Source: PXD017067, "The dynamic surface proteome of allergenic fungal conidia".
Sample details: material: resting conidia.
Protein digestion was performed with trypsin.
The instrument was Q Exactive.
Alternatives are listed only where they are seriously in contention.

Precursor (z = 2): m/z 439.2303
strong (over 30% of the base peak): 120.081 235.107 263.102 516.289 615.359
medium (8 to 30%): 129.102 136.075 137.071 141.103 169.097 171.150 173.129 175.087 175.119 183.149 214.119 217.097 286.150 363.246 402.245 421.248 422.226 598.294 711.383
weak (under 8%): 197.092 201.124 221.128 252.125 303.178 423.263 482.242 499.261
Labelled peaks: [(175.12, "y1+ +R"), (303.18, "y2+ +Q"), (402.25, "y3+ +V"), (516.29, "y4+ +N"), (615.36, "y5+ +V"), (263.10, "b2+ +DF"), (286.15, "y2-NH3+"), (499.26, "y4-NH3+"), (235.11, "a2+"), (214.12, "int VN"), (120.08, "F immonium")]
Plausible peptides:
#1 DFVNVQR | 0.99
Modifications: none
Formula: C38H60N12O12
Theoretical neutral mass: 876.4454 Da
Precursor mass error: +0.8 ppm
Matched intensity: 60%
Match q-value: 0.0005
Source protein: Probable beta-glucosidase A (bglA, Q4WJJ3)
Protein positions: 391-397
Specificity: one end was not made by the enzyme